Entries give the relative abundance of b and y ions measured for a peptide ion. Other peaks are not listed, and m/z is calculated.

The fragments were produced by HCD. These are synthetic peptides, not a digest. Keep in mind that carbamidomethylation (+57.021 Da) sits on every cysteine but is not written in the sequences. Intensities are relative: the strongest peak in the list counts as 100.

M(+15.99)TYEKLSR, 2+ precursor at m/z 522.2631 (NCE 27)
175.119|38.43 = y1;249.090|79.30 = b2;262.151|28.03 = y2;375.235|44.04 = y3;398.222|39.06 = y6++;
412.154|14.87 = b3;448.745|18.97 = y7++;503.330|53.03 = y4;541.196|12.66 = b4;632.373|57.71 = y5;
782.375|7.75 = b6;795.436|100.00 = y6;896.484|20.72 = y7

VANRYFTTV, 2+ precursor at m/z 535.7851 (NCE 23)
118.086|19.20 = y1;171.113|13.71 = b2;219.134|77.05 = y2;285.156|1.21 = b3;320.182|15.12 = y3;
376.198|3.68 = b6++;426.722|7.42 = b7++;441.257|8.59 = b4;467.250|3.23 = y4;477.246|16.28 = b8++;
486.251|2.03 = y8++;604.320|13.77 = b5;630.313|1.86 = y5;751.389|54.79 = b6;786.414|2.89 = y6;
852.436|100.00 = b7;900.457|32.93 = y7;953.484|48.68 = b8;971.495|16.99 = y8

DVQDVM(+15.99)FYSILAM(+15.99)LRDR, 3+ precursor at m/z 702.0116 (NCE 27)
175.119|9.03 = y1;215.103|23.52 = b2;343.161|11.69 = b3;458.188|8.34 = b4;545.805|16.67 = y9++;
557.257|3.36 = b5;627.337|13.79 = y10++;700.871|25.76 = y11++;774.389|52.98 = y12++;823.923|33.11 = y13++;
881.437|83.84 = y14++;945.466|100.00 = y15++

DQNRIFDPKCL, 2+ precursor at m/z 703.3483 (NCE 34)
132.102|1.57 = y1;244.093|2.74 = b2;292.133|36.23 = y2;358.136|0.67 = b3;420.228|6.81 = y3;
445.212|0.79 = b7++;493.738|0.26 = b8++;514.237|6.48 = b4;517.280|26.07 = y4;557.786|0.60 = b9++;
627.321|3.67 = b5;632.307|0.41 = y5;637.801|8.80 = b10++;645.835|0.59 = y10++;774.389|20.18 = b6;
889.416|100.00 = b7;986.469|2.67 = b8;1114.564|6.05 = b9;1162.604|0.47 = y9

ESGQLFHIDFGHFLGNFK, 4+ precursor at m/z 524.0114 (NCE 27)
147.113|10.85 = y1;294.181|2.71 = y2;431.732|3.98 = y7++;432.224|3.79 = y11+++;465.246|11.72 = y4;
477.910|44.04 = y12+++;526.933|98.44 = y13+++;533.777|25.34 = y9++;564.628|100.00 = y14+++;578.330|12.96 = y5;
591.291|8.44 = y10++;607.314|7.02 = y15+++;626.321|53.08 = y16+++;647.833|29.86 = y11++;649.644|3.58 = b17+++;
655.332|21.35 = y17+++;716.362|18.62 = y12++;725.398|18.75 = y6;789.896|10.08 = y13++;846.438|2.85 = y14++